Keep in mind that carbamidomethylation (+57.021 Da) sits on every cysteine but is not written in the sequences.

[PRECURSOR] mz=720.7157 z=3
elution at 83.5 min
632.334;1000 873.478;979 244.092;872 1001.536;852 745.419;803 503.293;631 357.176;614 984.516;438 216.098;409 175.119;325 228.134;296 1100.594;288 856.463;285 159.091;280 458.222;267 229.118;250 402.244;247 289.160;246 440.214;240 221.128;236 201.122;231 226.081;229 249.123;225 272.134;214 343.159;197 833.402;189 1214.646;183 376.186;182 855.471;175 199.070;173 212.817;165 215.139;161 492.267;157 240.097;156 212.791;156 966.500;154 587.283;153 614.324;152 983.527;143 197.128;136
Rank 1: NELTFLDLNVQQIETLNR (almost certain, 99%)
Modifications: none
Elemental formula: C94H154N26O32
Theoretical neutral mass: 2159.1222 Da
Mass error: +1.4 ppm
Share of listed intensity explained: 90%
From protein: UTP--glucose-1-phosphate uridylyltransferase (DPMN_088447, A0A9D4QXW2)
Location: 134-151
Taxon: Dreissena polymorpha
Marked peaks: y1 at 175.12, LT-H2O internal at 197.13, LD-CO internal at 201.12, LT internal at 215.14, a2 at 216.10, TF-CO internal at 221.13, b2-H2O at 226.08, LN internal at 228.13, LD internal at 229.12, b2 at 244.09, TF internal at 249.12, y2-NH3 at 272.13, y2 at 289.16, DLN internal at 343.16, b3 at 357.18, FLD internal at 376.19, y3 at 402.24, b4-H2O at 440.21, b4 at 458.22, y8-H2O²⁺ at 492.27, y4 at 503.29, b5-H2O at 587.28, y5-H2O at 614.32, y5 at 632.33, y6 at 745.42, b7 at 833.40, y7-H2O at 855.47, y7 at 873.48, y8-H2O at 983.53, y8-NH3 at 984.52, y8 at 1001.54, y9 at 1100.59, y10 at 1214.65

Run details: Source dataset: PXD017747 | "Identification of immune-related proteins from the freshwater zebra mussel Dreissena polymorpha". Sampled organism(s): Dreissena polymorpha. Protein cleavage by trypsin. Instrument used: Q Exactive HF.